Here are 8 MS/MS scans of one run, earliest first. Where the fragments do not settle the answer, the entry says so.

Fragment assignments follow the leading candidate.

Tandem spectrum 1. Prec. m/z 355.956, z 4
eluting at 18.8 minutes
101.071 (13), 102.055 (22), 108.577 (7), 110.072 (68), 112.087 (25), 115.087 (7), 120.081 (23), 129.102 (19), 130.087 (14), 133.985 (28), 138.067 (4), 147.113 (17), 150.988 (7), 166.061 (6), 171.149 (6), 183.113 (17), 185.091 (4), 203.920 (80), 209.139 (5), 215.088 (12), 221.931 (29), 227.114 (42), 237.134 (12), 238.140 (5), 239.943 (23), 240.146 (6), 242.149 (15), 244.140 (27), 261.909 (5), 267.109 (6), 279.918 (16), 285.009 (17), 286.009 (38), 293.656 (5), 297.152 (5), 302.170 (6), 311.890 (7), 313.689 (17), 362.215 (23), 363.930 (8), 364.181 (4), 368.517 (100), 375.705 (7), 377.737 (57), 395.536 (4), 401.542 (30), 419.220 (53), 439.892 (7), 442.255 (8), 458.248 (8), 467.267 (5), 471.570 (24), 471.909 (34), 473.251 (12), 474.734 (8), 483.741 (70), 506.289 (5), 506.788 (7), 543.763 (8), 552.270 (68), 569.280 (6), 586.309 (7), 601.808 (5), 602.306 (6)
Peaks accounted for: y1 = 147.113 | y6²⁺ = 377.737 | y7²⁺ = 442.255 | y9²⁺ = 506.289 | b2 = 242.149 | y1-H2O = 129.102 | y1-NH3 = 130.087 | Q immonium = 101.071 | E immonium = 102.055 | R-NH3 immonium = 112.087
Possible sequences:
* LQPAGAEPTRPRK 90%

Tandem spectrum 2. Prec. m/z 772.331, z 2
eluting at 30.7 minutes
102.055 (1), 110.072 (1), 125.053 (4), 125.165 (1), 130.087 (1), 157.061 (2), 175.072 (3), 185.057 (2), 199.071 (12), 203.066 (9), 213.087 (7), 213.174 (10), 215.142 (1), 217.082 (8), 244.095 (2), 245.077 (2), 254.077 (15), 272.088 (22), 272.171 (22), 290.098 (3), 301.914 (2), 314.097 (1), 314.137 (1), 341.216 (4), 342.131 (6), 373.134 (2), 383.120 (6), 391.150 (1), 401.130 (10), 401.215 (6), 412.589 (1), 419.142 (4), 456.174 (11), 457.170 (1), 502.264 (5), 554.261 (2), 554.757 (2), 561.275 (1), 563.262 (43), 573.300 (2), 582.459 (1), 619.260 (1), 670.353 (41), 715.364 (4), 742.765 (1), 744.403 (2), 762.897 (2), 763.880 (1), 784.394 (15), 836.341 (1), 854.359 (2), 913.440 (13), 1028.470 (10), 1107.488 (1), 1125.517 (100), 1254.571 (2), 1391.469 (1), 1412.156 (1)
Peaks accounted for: y2 = 272.171 | y3 = 401.215 | y4 = 502.264 | y5 = 573.300 | y6 = 670.353 | y7 = 784.394 | y8 = 913.440 | y9 = 1028.470 | y10 = 1125.517 | y10²⁺ = 563.262 | y11 = 1254.571 | b2 = 203.066 | b3 = 290.098 | b4 = 419.142 | y10-H2O²⁺ = 554.261 | y10-NH3²⁺ = 554.757 | b2-H2O = 185.057 | b3-H2O = 272.088 | b4-H2O = 401.130 | a2 = 175.072 | int(SE-H2O) = 199.071 | int(PD) = 213.087 | int(SE) = 217.082 | int(EN) = 244.095 | int(DE) = 245.077 | int(SEP) = 314.137 | int(EPD) = 342.131 | int(PDEN) = 456.174 | E immonium = 102.055
Possible sequences:
* DSSEPDENPATEPR 99%

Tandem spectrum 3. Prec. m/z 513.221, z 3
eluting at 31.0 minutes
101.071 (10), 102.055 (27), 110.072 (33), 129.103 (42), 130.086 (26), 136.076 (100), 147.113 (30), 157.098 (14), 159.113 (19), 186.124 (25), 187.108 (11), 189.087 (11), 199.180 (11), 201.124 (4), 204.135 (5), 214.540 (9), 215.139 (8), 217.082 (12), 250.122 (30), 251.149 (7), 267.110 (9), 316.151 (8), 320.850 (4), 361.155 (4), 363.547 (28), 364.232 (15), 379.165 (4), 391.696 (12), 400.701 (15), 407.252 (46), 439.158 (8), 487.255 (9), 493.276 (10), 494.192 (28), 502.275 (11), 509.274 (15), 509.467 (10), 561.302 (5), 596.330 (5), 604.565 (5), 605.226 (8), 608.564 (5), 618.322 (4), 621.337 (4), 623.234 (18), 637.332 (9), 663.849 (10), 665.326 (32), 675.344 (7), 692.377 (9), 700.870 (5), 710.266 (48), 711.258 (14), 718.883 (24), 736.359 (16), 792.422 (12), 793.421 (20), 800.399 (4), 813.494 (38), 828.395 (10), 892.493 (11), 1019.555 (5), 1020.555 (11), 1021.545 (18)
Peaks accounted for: y1 = 147.113 | y2 = 250.122 | y3 = 379.165 | y4 = 494.192 | y5 = 623.234 | y6 = 710.266 | b3 = 364.232 | b4 = 493.276 | b6 = 665.326 | b7 = 828.395 | y1-H2O = 129.103 | y1-NH3 = 130.086 | y3-H2O = 361.155 | y5-H2O = 605.226 | a2 = 199.180 | a6 = 637.332 | a7 = 800.399 | int(HEDG) = 439.158 | E immonium = 102.055 | H immonium = 110.072 | Y immonium = 136.076
Possible sequences:
* IIHEDGYSEDECK 99%

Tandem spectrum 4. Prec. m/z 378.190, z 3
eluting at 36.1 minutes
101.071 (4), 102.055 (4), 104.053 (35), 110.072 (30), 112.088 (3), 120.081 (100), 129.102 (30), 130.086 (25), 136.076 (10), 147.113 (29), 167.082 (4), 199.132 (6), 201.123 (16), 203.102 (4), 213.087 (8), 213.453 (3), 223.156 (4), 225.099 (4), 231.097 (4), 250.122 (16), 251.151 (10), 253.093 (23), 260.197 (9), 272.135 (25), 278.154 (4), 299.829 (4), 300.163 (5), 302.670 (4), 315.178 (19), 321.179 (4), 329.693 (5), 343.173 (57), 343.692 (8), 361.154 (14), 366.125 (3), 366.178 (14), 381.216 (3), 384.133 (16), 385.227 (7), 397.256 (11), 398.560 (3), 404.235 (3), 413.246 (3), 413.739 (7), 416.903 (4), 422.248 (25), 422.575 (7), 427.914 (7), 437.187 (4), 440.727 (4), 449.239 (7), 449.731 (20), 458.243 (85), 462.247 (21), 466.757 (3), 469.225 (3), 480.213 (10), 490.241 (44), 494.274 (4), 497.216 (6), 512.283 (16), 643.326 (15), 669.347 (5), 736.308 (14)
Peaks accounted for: y1 = 147.113 | y2 = 260.197 | y3 = 397.256 | y3²⁺ = 199.132 | y4 = 512.283 | y5 = 643.326 | b2 = 272.135 | b3 = 343.173 | b4 = 490.241 | b6 = 736.308 | b7²⁺ = 437.187 | y1-H2O = 129.102 | y1-NH3 = 130.086 | y4-H2O = 494.274 | a3 = 315.178 | a4 = 462.247 | int(HL-CO) = 223.156 | int(DH-CO) = 225.099 | int(HL) = 251.151 | int(DH) = 253.093 | int(DHL) = 366.178 | int(MDH) = 384.133 | int(MDHL) = 497.216 | M immonium = 104.053 | H immonium = 110.072 | R-NH3 immonium = 112.088 | F immonium = 120.081
Possible sequences:
* RDAFMDHLK 99%

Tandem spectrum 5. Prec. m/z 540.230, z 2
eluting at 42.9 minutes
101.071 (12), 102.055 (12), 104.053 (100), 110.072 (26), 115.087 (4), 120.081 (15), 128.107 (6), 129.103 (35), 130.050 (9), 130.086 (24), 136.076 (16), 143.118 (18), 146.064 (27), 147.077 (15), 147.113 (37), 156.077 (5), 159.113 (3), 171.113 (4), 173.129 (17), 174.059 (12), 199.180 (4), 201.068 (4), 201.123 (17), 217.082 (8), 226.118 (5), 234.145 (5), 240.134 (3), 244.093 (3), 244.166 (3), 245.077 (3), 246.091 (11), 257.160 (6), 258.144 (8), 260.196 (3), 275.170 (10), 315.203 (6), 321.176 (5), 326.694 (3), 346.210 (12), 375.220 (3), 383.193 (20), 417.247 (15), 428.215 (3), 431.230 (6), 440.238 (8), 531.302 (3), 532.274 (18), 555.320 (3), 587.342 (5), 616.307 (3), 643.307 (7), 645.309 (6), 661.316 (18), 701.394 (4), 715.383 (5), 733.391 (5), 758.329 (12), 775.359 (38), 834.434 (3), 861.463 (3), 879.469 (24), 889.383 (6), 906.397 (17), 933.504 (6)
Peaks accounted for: y1 = 147.113 | y2 = 275.170 | y3 = 346.210 | y4 = 417.247 | y5 = 532.274 | y6 = 661.316 | y7 = 775.359 | y8 = 906.397 | b1 = 174.059 | y1-H2O = 129.103 | y1-NH3 = 130.086 | y2-H2O = 257.160 | y2-NH3 = 258.144 | y6-H2O = 643.307 | y7-NH3 = 758.329 | y8-NH3 = 889.383 | a1 = 146.064 | int(ED-CO) = 217.082 | int(NE) = 244.093 | int(ED) = 245.077 | int(MN) = 246.091 | Q immonium = 101.071 | E immonium = 102.055 | M immonium = 104.053
Possible sequences:
* [Acetyl]-MMNEDAAQK 99%

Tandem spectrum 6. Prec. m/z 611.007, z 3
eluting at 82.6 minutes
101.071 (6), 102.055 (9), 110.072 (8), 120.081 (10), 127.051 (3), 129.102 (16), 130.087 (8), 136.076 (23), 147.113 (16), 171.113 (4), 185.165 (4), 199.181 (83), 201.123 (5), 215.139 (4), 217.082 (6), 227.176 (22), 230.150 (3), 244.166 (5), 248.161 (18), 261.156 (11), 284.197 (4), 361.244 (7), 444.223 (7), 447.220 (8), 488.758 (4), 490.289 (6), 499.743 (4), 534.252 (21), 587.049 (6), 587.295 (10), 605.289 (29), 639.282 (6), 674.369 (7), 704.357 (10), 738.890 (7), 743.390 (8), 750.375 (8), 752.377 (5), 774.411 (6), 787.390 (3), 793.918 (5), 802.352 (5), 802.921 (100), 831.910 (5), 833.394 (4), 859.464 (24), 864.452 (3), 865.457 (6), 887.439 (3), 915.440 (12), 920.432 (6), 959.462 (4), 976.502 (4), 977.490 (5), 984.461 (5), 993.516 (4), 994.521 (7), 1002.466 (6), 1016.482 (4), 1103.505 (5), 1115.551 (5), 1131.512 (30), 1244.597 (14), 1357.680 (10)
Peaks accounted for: y1 = 147.113 | y2 = 248.161 | y3 = 361.244 | y4 = 490.289 | y11²⁺ = 674.369 | y12²⁺ = 738.890 | y13²⁺ = 774.411 | y14²⁺ = 802.921 | y15²⁺ = 859.464 | b2 = 227.176 | b3 = 284.197 | y1-H2O = 129.102 | y1-NH3 = 130.087 | y2-H2O = 230.150 | y14-H2O²⁺ = 793.918 | a2 = 199.181 | int(LG) = 171.113 | int(TV) = 201.123 | int(IT) = 215.139 | Q immonium = 101.071 | E immonium = 102.055
Possible sequences:
* LLGAEERIMQTVEITK 99%

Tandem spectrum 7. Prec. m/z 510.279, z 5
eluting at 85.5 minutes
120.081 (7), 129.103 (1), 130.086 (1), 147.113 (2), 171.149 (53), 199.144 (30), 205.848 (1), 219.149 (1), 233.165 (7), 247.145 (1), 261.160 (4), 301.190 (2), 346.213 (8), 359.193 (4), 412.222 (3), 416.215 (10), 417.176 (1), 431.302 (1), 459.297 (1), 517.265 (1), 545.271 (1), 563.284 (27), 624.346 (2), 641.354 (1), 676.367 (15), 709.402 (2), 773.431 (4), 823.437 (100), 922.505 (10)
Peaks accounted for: y1 = 147.113 | y10²⁺ = 624.346 | y12²⁺ = 709.402 | y14²⁺ = 773.431 | b5 = 517.265 | y1-H2O = 129.103 | y1-NH3 = 130.086
Possible sequences:
* TTTNVLGDSLGAGIVEHLSRHELK 60%

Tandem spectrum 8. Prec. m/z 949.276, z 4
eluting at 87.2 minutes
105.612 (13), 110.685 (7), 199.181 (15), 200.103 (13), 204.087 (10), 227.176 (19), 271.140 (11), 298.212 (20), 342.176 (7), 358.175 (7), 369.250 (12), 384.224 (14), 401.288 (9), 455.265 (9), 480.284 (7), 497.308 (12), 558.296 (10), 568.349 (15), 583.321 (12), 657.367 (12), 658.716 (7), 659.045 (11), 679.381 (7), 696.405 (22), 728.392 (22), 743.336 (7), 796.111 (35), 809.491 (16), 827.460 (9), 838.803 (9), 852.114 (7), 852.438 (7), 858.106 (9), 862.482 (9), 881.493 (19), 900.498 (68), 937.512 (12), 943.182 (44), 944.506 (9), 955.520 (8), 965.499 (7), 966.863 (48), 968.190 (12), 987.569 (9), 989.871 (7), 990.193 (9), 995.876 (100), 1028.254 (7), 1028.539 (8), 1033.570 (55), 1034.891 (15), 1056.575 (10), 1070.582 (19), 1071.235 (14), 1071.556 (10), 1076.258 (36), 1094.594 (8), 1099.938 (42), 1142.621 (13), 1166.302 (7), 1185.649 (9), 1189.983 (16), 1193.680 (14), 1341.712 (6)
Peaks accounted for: y3 = 401.288 | y18²⁺ = 987.569 | y18³⁺ = 658.716 | y22²⁺ = 1193.680 | y22³⁺ = 796.111 | y23³⁺ = 838.803 | y24³⁺ = 862.482 | y25³⁺ = 881.493 | y26³⁺ = 900.498 | y27³⁺ = 943.182 | y28³⁺ = 966.863 | y29³⁺ = 995.876 | y30³⁺ = 1033.570 | y31³⁺ = 1076.258 | y32³⁺ = 1099.938 | y33³⁺ = 1142.621 | y34³⁺ = 1166.302 | y35³⁺ = 1189.983 | b2 = 227.176 | b3 = 298.212 | b4 = 369.250 | b5 = 497.308 | b6 = 568.349 | b7 = 696.405 | b8 = 809.491 | y26-NH3²⁺ = 1341.712 | b5-NH3 = 480.284 | b7-NH3 = 679.381 | a2 = 199.181 | int(AQ) = 200.103 | int(AAQ) = 271.140 | int(LAAQ) = 384.224 | y18³⁺ M+1 = 659.045
Possible sequences:
* ILAAQAQLSAQGGAQPSVEAPAPPRPTATQLTRDLLR 90%

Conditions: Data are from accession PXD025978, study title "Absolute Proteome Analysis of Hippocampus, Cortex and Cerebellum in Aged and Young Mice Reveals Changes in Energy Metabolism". This one is from Mus musculus. Proteolysis: trypsin. Run on Q Exactive HF, fragmented with HCD.